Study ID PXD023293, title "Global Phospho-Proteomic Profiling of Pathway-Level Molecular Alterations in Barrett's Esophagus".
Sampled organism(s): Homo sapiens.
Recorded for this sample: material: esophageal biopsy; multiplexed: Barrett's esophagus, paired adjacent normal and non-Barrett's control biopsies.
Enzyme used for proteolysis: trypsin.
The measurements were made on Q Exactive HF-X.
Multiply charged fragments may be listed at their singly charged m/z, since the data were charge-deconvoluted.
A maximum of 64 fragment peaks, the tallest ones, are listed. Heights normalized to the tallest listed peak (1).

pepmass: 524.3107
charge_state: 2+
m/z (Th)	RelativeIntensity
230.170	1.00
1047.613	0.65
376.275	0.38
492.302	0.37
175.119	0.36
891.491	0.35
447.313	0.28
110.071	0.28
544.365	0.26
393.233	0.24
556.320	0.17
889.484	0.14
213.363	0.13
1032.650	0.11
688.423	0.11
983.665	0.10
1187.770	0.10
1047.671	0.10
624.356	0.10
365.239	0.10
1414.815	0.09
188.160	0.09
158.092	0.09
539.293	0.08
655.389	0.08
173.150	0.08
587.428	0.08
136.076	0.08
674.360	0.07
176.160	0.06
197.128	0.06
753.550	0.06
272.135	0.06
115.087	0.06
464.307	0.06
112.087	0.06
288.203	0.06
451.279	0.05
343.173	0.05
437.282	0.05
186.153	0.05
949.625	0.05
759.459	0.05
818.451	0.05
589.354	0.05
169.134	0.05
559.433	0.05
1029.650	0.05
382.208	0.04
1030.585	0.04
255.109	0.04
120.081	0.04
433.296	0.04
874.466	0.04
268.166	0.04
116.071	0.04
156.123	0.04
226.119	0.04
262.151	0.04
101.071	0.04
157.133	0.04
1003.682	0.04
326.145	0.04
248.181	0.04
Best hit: [TMT6plex]-YVPVANR [high, 98%]
Modified residues: a TMT 6/10/11-plex tag on the N-terminus
Chemical formula: C45[13C]4H79N12[15N]O12
Calculated monoisotopic mass: 1046.6076 Da
Precursor mass error: -0.7 ppm
Bond coverage: 6 of 6
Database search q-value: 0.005
Measured neutral mass: 1046.607 Da
Residues whose order the peaks leave open: none
Peaks accounted for: 175.119 is y1+ | 556.320 is y5+ | 655.389 is y6+ | 393.233 is b1+ | 492.302 is b2+ | 589.354 is b3+ | 688.423 is b4+ | 759.459 is b5+ | 158.092 is y1-NH3+ | 272.135 is y2-NH3+ | 343.173 is y3-NH3+ | 539.293 is y5-NH3+ | 365.239 is a1+ | 464.307 is a2+ | 1047.613 is prec+ | 268.166 is int(PVA) | 382.208 is int(PVAN) | 112.087 is Imm-R-NH3 | 136.076 is Imm-Y | 230.170 is cleaved tag